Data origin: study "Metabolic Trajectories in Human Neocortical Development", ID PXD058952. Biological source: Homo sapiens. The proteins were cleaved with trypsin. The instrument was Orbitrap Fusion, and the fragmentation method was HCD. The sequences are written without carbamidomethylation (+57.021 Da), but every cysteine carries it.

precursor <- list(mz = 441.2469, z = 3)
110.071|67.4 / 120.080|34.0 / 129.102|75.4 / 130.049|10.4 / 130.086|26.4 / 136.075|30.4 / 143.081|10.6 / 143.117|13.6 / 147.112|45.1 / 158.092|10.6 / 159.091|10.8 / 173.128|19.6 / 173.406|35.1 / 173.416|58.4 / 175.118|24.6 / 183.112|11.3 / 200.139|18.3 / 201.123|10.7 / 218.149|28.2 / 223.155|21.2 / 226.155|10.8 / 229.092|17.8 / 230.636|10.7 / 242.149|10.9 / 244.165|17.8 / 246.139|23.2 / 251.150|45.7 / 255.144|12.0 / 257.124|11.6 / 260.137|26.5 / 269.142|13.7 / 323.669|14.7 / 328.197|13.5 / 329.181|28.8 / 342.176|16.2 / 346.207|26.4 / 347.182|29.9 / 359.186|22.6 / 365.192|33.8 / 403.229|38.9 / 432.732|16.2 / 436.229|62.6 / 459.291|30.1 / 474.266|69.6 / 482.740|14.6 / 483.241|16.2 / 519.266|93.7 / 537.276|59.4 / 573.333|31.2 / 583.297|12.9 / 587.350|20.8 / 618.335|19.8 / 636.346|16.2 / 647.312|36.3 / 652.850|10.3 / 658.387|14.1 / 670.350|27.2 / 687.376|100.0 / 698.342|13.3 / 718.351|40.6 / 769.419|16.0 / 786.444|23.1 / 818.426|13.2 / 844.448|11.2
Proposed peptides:
1. QVLHGEALAGQAK	probable, 95%
Mods: none
Monoisotopic mass: 1320.7150 Da
Precursor mass error: +2.9 ppm
Matched intensity: 39%
Bonds covered: 8 of 12
Source protein: Adenylyltransferase and sulfurtransferase MOCS3 (MOCS3, O95396)
Matched peaks:
147.112  y1+
218.149  y2+
346.207  y3+
403.229  y4+
474.266  y5+
587.350  y6+
658.387  y7+
844.448  y9+
129.102  y1-H2O+
130.086  y1-NH3+
201.123  y2-NH3+
328.197  y3-H2O+
329.181  y3-NH3+
769.419  y8-H2O+
482.740  y10-NH3++
230.636  b4-H2O++
647.312  b6-NH3+
323.669  b6-H2O++
718.351  b7-NH3+
359.186  b7-H2O++
200.139  a2+
242.149  LAG internal
257.124  AGQ internal
110.071  Imm-H
483.241  y10-NH3++ 13C
Apparently also in the isolation window: HLNATVNNLQAK, charge 3, m/z 441.58; its peaks: b2+ 251.150, b3+ 365.192, b4+ 436.229, y4+ 459.291, b5+ 537.276, y5+ 573.333, b6+ 636.346, y6+ 687.376, y7+ 786.444